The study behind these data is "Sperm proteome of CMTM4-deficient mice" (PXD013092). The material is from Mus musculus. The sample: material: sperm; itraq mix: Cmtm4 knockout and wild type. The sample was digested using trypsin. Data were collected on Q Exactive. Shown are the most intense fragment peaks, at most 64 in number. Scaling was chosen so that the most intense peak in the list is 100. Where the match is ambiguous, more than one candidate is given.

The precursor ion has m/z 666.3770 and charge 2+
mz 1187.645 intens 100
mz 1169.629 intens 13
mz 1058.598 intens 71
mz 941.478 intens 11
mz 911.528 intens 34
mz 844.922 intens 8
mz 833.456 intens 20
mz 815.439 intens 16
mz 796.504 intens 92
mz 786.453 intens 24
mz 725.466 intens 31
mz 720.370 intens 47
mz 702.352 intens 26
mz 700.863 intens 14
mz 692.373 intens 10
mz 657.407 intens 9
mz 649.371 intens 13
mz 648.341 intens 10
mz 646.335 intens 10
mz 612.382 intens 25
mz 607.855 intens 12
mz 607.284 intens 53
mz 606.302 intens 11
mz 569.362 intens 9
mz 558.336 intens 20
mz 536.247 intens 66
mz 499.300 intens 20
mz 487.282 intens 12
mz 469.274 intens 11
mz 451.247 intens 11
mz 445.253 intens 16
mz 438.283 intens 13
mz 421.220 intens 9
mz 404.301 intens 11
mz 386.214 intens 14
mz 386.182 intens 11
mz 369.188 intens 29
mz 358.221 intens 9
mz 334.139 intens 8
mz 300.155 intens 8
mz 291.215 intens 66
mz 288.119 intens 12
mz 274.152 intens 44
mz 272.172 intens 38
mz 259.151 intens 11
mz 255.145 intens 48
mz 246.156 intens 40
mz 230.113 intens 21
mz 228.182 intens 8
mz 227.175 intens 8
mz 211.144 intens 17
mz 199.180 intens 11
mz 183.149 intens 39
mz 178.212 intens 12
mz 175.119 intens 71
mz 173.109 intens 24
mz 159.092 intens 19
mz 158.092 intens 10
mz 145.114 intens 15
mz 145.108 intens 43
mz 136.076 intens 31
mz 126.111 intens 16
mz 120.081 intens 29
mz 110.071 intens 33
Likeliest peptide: [+144.1021]-EFDALLINPR
Chance of being right: 99%
Modified residues: an iTRAQ 4-plex tag on the N-terminus
Theoretical neutral mass: 1330.7367 Da
Precursor mass error: +2.1 ppm
Matched intensity: 58%
Backbone bonds with an ion: 9 of 9
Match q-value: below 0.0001
Source protein: Guanine deaminase (Gda, Q9R111)
Protein positions: 394-403
Observed mass: 1330.739 Da
Order taken from the database: none
Explained peaks: y1 +R 175.119, y2 +P 272.172, y3 +N 386.214, y4 +I 499.300, y5 +L 612.382, y6 +L 725.466, y7 +A 796.504, y8 +D 911.528, y9 +F 1058.598, b1 +[+144.1021]-E 274.152, b2 +F 421.220, b3 +D 536.247, b4 +A 607.284, b5 +L 720.370, b6 +L 833.456, y1-NH3 158.092, y2-NH3 255.145, y3-NH3 369.188, b5-H2O 702.352, b6-H2O 815.439, a1 246.156, a5 692.373, int. LL-CO 199.180, int. LL 227.175, int. DAL 300.155, int. FDA 334.139, imm. F 120.081, intact tag 145.108